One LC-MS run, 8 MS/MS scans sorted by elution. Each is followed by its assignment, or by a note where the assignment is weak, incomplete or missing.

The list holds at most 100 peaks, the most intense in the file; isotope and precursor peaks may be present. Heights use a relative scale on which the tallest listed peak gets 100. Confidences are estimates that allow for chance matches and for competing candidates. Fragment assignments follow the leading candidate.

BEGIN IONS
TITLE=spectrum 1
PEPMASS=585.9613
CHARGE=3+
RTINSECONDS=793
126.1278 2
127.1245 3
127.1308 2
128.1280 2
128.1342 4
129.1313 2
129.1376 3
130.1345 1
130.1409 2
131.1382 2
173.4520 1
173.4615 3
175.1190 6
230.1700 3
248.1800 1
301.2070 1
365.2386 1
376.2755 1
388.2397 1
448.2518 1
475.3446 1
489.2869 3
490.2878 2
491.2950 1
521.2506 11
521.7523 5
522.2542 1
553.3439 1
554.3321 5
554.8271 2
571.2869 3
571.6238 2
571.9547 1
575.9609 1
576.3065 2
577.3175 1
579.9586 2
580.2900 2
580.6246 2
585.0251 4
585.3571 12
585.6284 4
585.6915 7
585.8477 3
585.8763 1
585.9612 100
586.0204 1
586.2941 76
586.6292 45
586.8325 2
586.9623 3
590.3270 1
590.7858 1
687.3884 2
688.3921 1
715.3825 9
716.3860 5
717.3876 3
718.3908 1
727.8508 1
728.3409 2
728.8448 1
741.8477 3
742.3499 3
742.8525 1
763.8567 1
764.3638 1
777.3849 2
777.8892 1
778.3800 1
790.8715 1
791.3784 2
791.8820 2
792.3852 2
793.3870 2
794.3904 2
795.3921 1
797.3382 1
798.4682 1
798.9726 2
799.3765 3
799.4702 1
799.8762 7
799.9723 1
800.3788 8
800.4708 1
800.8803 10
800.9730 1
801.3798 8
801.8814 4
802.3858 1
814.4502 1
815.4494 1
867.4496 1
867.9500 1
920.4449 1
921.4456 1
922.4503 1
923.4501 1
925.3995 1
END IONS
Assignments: none
Peptide matches: no confident match

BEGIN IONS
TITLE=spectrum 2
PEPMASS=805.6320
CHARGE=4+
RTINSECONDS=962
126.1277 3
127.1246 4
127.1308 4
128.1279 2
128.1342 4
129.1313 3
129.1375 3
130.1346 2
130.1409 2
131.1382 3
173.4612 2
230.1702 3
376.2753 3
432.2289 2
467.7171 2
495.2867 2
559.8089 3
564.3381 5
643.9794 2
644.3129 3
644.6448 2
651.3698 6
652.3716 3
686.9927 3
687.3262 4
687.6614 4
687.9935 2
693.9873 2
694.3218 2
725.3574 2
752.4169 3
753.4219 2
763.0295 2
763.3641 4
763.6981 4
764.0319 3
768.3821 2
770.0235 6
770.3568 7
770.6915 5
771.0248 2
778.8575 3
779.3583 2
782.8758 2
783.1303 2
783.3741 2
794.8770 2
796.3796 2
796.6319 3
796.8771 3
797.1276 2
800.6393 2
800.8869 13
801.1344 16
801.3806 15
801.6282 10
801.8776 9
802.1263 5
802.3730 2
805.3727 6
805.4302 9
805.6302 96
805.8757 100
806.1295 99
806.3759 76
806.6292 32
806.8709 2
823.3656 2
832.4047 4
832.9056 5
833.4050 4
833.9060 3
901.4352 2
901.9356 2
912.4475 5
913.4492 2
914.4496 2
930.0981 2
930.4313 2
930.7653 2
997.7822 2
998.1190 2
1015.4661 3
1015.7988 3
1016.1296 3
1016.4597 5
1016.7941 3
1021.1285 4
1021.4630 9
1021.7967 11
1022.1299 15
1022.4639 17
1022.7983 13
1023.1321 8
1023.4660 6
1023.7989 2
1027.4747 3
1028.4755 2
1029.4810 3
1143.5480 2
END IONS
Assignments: {"126.1277": "reporter ion", "127.1246": "reporter ion", "127.1308": "reporter ion", "128.1279": "reporter ion", "128.1342": "reporter ion", "129.1313": "reporter ion", "129.1375": "reporter ion", "130.1346": "reporter ion", "130.1409": "reporter ion", "131.1382": "reporter ion", "230.1702": "tag ion", "376.2753": "y1", "432.2289": "b2", "495.2867": "b5++", "559.8089": "b6++", "564.3381": "y3", "651.3698": "y4", "652.3716": "y4 13C", "693.9873": "b13+++", "694.3218": "b13+++ 13C", "752.4169": "y5", "753.4219": "y5 13C", "770.0235": "b15+++", "770.3568": "b15+++ 13C", "770.6915": "b15+++ 13C2", "771.0248": "b15+++ 13C3", "778.8575": "y11++", "779.3583": "y11++ 13C", "801.1344": "precursor-H2O++++", "801.3806": "precursor-NH3++++", "801.6282": "precursor-NH3++++ 13C", "801.8776": "precursor-NH3++++ 13C2", "802.1263": "precursor-NH3++++ 13C3", "805.6302": "precursor++++", "805.8757": "precursor++++ 13C", "806.1295": "precursor++++ 13C2", "806.3759": "precursor++++ 13C3", "823.3656": "b16+++", "832.4047": "b10++", "832.9056": "b10++ 13C", "833.4050": "b10++ 13C2", "833.9060": "b10++ 13C3", "912.4475": "y6", "913.4492": "y6 13C", "914.4496": "y6 13C2", "930.0981": "y19+++", "930.4313": "y19+++ 13C", "930.7653": "y19+++ 13C2", "1027.4747": "y7", "1028.4755": "y7 13C"}
Peptide matches:
#1 (tmt)-SDK(tmt)AEEQC(cam)QEHQELDC(cam)TSGMK(tmt) with a sodium ion in place of a proton (+21.982 Da) (unlocalised), fairly high

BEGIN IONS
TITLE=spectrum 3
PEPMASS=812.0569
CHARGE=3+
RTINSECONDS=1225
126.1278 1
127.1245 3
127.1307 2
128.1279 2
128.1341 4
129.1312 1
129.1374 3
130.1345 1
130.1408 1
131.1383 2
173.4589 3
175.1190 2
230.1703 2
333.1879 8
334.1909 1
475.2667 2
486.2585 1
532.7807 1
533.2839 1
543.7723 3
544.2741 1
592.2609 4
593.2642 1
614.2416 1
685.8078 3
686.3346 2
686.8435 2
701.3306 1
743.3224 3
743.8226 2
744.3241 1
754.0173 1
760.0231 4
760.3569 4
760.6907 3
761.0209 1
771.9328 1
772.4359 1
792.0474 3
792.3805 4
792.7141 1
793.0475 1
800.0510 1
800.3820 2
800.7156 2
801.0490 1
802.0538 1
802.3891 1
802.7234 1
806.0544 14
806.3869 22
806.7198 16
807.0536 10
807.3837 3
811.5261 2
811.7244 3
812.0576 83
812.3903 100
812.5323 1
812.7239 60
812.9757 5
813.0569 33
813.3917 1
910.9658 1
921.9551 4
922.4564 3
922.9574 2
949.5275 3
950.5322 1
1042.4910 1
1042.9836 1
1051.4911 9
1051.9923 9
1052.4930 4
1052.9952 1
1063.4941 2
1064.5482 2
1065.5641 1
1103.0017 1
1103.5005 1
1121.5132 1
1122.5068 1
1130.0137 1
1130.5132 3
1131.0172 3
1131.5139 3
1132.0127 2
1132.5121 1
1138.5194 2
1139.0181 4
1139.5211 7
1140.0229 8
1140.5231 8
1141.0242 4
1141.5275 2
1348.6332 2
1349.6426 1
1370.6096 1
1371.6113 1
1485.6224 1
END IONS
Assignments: {"126.1278": "reporter ion", "127.1245": "reporter ion", "127.1307": "reporter ion", "128.1279": "reporter ion", "128.1341": "reporter ion", "129.1312": "reporter ion", "129.1374": "reporter ion", "130.1345": "reporter ion", "130.1408": "reporter ion", "131.1383": "reporter ion", "175.1190": "y1", "230.1703": "tag ion", "333.1879": "y3", "334.1909": "y3 13C", "475.2667": "y7++", "532.7807": "y8++", "533.2839": "y8++ 13C", "592.2609": "b3", "593.2642": "b3 13C", "806.0544": "precursor-H2O+++", "806.3869": "precursor-H2O+++ 13C", "806.7198": "precursor-H2O+++ 13C2", "807.0536": "precursor-H2O+++ 13C3", "812.0576": "precursor+++", "812.3903": "precursor+++ 13C", "812.7239": "precursor+++ 13C2", "813.0569": "precursor+++ 13C3", "921.9551": "b13++", "922.4564": "b13++ 13C", "922.9574": "b13++ 13C2", "949.5275": "y7", "950.5322": "y7 13C", "1042.4910": "b16-H2O++", "1042.9836": "b16-H2O++ 13C", "1051.4911": "b16++", "1051.9923": "b16++ 13C", "1052.4930": "b16++ 13C2", "1052.9952": "b16++ 13C3", "1064.5482": "y8", "1121.5132": "b18-H2O++", "1370.6096": "b11", "1371.6113": "b11 13C", "1485.6224": "b12"}
Peptide matches:
#1 (tmt)-SC(cam)DASLAELGDDK(tmt)SGDASR plus a sodium ion in place of a proton (+21.982 Da), site not determined, fairly high

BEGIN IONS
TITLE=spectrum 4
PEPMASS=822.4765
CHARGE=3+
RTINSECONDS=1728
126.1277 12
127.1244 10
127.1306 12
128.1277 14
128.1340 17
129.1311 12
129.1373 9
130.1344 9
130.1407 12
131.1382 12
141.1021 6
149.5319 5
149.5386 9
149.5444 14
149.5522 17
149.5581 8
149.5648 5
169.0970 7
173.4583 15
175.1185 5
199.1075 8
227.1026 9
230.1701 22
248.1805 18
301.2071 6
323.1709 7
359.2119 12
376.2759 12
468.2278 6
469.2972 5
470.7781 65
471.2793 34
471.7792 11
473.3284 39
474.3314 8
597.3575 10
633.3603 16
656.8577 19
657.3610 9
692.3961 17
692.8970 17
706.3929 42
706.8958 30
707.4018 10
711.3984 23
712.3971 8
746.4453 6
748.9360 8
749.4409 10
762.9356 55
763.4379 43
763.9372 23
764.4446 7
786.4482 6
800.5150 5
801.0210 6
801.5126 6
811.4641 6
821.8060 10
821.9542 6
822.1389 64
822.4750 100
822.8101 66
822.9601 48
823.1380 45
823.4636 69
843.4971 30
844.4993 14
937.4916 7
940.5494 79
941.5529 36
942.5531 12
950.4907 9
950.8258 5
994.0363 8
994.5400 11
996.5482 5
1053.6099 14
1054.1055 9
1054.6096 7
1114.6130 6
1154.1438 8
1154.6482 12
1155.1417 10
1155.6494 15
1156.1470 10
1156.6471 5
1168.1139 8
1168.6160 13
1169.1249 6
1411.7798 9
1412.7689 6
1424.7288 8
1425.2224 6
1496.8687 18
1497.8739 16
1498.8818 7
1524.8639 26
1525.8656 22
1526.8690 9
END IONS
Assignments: {"126.1277": "reporter ion", "127.1244": "reporter ion", "127.1306": "reporter ion", "128.1277": "reporter ion", "128.1340": "reporter ion", "129.1311": "reporter ion", "129.1373": "reporter ion", "130.1344": "reporter ion", "130.1407": "reporter ion", "131.1382": "reporter ion", "199.1075": "internal PT", "227.1026": "internal PE", "230.1701": "tag ion", "359.2119": "b1", "376.2759": "y1", "468.2278": "internal PPLC(cam)", "470.7781": "y6++", "471.2793": "y6++ 13C", "471.7792": "y6++ 13C2", "473.3284": "y2", "474.3314": "y2 13C", "633.3603": "y3", "656.8577": "b9++", "657.3610": "b9++ 13C", "706.3929": "b10++", "706.8958": "b10++ 13C", "707.4018": "b10++ 13C2", "746.4453": "y4", "762.9356": "b11++", "763.4379": "b11++ 13C", "763.9372": "b11++ 13C2", "764.4446": "b11++ 13C3", "811.4641": "b12++", "822.1389": "precursor+++", "822.4750": "precursor+++ 13C", "822.8101": "precursor+++ 13C2", "823.1380": "precursor+++ 13C3", "843.4971": "y5", "844.4993": "y5 13C", "940.5494": "y6", "941.5529": "y6 13C", "942.5531": "y6 13C2", "996.5482": "b15++", "1053.6099": "y16++", "1054.1055": "y16++ 13C", "1054.6096": "y16++ 13C2", "1114.6130": "b7", "1411.7798": "b10", "1496.8687": "a11", "1497.8739": "a11 13C", "1498.8818": "a11 13C2", "1524.8639": "b11", "1525.8656": "b11 13C", "1526.8690": "b11 13C2"}
Peptide matches:
#1 (tmt)-EPERYPLPTVLPPLC(cam)PK(tmt) with an M+1 precursor, high
Elemental formula: C109[13C]8H188N24[15N]2O29S; Explained intensity: 70%

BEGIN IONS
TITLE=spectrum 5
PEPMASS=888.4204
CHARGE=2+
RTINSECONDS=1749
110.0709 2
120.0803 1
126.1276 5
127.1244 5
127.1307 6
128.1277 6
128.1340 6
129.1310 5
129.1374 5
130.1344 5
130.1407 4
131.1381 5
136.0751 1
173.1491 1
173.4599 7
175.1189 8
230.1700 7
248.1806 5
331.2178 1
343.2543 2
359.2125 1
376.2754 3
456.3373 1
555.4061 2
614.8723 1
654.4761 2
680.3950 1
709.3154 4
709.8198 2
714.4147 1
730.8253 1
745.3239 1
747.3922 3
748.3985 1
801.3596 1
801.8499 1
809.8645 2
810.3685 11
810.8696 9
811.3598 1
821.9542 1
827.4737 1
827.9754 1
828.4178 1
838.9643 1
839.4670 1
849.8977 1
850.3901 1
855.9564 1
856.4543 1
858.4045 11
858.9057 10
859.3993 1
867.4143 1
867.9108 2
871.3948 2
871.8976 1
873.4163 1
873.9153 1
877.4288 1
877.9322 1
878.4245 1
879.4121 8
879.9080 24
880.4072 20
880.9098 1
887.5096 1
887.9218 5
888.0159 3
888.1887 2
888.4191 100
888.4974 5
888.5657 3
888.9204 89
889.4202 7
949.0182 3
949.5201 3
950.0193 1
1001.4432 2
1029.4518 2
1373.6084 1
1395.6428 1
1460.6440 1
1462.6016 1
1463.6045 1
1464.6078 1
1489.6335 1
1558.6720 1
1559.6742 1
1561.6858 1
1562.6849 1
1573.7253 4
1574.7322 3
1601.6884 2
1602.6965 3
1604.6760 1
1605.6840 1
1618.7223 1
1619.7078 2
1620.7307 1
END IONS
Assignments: {"126.1276": "reporter ion", "127.1244": "reporter ion", "127.1307": "reporter ion", "128.1277": "reporter ion", "128.1340": "reporter ion", "129.1310": "reporter ion", "129.1374": "reporter ion", "130.1344": "reporter ion", "130.1407": "reporter ion", "131.1381": "reporter ion", "136.0751": "immonium Y", "175.1189": "y1", "230.1700": "tag ion", "747.3922": "y5", "748.3985": "y5 13C", "879.4121": "precursor-H2O++", "879.9080": "precursor-NH3++", "880.4072": "precursor-NH3++ 13C", "880.9098": "precursor-NH3++ 13C2", "888.4191": "precursor++", "888.9204": "precursor++ 13C", "889.4202": "precursor++ 13C2", "1001.4432": "a6", "1029.4518": "b6", "1395.6428": "y10", "1573.7253": "a10", "1574.7322": "a10 13C", "1601.6884": "b10", "1602.6965": "b10 13C"}
Peptide matches:
#1 (tmt)-ENYNQEWWSLR and a sodium ion in place of a proton (+21.982 Da), position not fixed by the fragments, medium

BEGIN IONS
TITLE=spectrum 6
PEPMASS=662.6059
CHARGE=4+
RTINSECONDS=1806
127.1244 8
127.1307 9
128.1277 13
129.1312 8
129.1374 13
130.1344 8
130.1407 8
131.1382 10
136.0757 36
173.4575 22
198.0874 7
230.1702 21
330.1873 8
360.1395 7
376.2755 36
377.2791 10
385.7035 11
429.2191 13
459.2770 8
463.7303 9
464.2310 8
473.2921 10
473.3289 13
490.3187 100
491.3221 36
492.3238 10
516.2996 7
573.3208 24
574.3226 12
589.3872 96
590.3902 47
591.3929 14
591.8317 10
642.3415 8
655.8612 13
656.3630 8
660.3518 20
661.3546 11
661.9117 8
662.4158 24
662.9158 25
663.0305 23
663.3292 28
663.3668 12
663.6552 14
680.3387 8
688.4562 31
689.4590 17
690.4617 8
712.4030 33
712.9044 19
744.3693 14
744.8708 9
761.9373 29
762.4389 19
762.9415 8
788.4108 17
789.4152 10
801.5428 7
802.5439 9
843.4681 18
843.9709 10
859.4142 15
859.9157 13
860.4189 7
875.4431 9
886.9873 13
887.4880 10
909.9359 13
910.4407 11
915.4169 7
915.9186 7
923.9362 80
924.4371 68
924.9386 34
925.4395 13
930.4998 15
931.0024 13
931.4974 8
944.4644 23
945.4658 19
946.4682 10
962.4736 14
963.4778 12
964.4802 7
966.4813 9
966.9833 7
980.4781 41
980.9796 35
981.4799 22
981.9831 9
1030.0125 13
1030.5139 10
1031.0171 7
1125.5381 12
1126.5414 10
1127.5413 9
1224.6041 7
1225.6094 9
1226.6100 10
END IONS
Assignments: {"127.1244": "reporter ion", "127.1307": "reporter ion", "128.1277": "reporter ion", "129.1312": "reporter ion", "129.1374": "reporter ion", "130.1344": "reporter ion", "130.1407": "reporter ion", "131.1382": "reporter ion", "136.0757": "immonium Y", "230.1702": "tag ion", "376.2755": "y1", "377.2791": "y1 13C", "459.2770": "b2", "473.2921": "y2-NH3", "490.3187": "y2", "491.3221": "y2 13C", "492.3238": "y2 13C2", "516.2996": "b3", "573.3208": "b4", "574.3226": "b4 13C", "589.3872": "y3", "590.3902": "y3 13C", "591.3929": "y3 13C2", "591.8317": "y8++", "642.3415": "b5-H2O", "655.8612": "y9++", "656.3630": "y9++ 13C", "660.3518": "b5", "661.3546": "b5 13C", "688.4562": "y4", "689.4590": "y4 13C", "690.4617": "y4 13C2", "712.4030": "y10++", "712.9044": "y10++ 13C", "761.9373": "y11++", "762.4389": "y11++ 13C", "762.9415": "y11++ 13C2", "788.4108": "b6", "789.4152": "b6 13C", "801.5428": "y5", "843.4681": "y12++", "843.9709": "y12++ 13C", "875.4431": "b7", "886.9873": "y13++", "887.4880": "y13++ 13C", "930.4998": "y14++", "931.0024": "y14++ 13C", "931.4974": "y14++ 13C2", "944.4644": "b8-H2O", "945.4658": "b8-H2O 13C", "946.4682": "b8-H2O 13C2", "962.4736": "b8", "963.4778": "b8 13C", "964.4802": "b8 13C2", "1125.5381": "b9", "1126.5414": "b9 13C", "1127.5413": "b9 13C2", "1224.6041": "b10", "1225.6094": "b10 13C", "1226.6100": "b10 13C2"}
Peptide matches:
#1 (tmt)-TQGGSQSSYVLQTEELVVNK(tmt) with a sodium ion in place of a proton (+21.982 Da); the site is not settled, fairly high

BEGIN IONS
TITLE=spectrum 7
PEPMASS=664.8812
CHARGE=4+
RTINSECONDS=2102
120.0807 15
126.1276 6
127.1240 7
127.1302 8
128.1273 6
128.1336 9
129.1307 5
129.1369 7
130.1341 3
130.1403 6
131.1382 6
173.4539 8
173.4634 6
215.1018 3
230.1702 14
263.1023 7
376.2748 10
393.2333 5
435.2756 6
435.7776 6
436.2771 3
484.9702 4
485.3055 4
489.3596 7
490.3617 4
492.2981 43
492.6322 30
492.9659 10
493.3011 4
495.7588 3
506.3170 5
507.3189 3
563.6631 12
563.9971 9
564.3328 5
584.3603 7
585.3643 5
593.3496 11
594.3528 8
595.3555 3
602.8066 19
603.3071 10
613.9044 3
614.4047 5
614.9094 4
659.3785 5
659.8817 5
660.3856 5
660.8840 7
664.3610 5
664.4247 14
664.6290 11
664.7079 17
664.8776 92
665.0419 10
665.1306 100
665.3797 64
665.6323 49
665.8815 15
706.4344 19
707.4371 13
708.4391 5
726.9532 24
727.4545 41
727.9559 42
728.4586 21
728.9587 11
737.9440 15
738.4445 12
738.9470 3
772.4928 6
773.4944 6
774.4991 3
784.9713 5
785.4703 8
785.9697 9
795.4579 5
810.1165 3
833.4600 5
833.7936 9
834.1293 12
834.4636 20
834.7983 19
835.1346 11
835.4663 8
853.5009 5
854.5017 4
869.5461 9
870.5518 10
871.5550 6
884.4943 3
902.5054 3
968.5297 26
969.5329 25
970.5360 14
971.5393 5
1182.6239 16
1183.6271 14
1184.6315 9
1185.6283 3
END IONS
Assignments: {"120.0807": "immonium F", "126.1276": "reporter ion", "127.1240": "reporter ion", "127.1302": "reporter ion", "128.1273": "reporter ion", "128.1336": "reporter ion", "129.1307": "reporter ion", "129.1369": "reporter ion", "130.1341": "reporter ion", "130.1403": "reporter ion", "131.1382": "reporter ion", "230.1702": "tag ion", "376.2748": "y1", "393.2333": "b1", "435.2756": "y5++", "435.7776": "y5++ 13C", "436.2771": "y5++ 13C2", "484.9702": "y8+++", "485.3055": "y8+++ 13C", "489.3596": "y2", "490.3617": "y2 13C", "506.3170": "b2", "507.3189": "b2 13C", "563.6631": "y10+++", "563.9971": "y10+++ 13C", "564.3328": "y10+++ 13C2", "584.3603": "internal PEK(tmt)", "585.3643": "internal PEK(tmt) 13C", "593.3496": "b3", "594.3528": "b3 13C", "595.3555": "b3 13C2", "613.9044": "y6++", "664.8776": "precursor++++", "665.1306": "precursor++++ 13C", "665.3797": "precursor++++ 13C2", "665.6323": "precursor++++ 13C3", "706.4344": "b4", "707.4371": "b4 13C", "708.4391": "b4 13C2", "726.9532": "y8++", "727.4545": "y8++ 13C", "727.9559": "y8++ 13C2", "728.4586": "y8++ 13C3", "772.4928": "y4", "773.4944": "y4 13C", "774.4991": "y4 13C2", "795.4579": "y9++", "853.5009": "b5", "854.5017": "b5 13C", "869.5461": "y5", "902.5054": "y11++", "968.5297": "b6", "969.5329": "b6 13C", "970.5360": "b6 13C2", "971.5393": "b6 13C3"}
Peptide matches:
#1 (tmt)-YLSLFDVDPEK(tmt)PPWLK(tmt) with a sodium ion in place of a proton (+21.982 Da) (unlocalised), fairly high

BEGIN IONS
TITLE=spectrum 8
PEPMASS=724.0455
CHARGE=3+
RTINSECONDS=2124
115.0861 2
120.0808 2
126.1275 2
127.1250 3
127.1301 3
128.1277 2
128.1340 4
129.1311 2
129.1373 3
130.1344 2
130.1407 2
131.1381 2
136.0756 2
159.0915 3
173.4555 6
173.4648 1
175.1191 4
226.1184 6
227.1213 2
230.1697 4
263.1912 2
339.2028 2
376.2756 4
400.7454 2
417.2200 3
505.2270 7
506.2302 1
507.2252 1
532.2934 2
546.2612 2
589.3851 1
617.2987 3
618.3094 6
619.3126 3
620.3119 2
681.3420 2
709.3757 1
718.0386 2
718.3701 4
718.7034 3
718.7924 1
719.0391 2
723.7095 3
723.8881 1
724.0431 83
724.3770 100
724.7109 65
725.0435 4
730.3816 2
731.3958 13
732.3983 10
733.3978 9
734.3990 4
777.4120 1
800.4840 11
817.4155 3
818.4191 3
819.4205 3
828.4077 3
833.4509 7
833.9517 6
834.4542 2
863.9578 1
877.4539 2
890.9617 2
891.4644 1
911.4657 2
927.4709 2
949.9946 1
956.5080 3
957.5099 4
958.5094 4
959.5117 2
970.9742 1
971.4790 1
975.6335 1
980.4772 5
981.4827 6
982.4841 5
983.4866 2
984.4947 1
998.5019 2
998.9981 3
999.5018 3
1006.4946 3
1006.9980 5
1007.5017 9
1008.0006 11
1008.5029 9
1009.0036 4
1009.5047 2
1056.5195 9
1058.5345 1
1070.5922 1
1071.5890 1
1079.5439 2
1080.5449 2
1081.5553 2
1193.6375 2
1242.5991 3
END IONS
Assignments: none
Peptide matches: unassigned

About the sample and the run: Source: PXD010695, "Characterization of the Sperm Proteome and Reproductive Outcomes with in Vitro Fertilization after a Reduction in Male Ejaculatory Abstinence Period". The sample under study is from Homo sapiens. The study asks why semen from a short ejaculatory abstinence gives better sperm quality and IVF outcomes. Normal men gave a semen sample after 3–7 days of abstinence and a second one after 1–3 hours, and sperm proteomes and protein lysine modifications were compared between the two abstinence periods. Recorded for this sample: material: sperm from semen; clinical group: normal. Protein cleavage by trypsin. Precursors were fragmented using HCD; instrument: Orbitrap Fusion.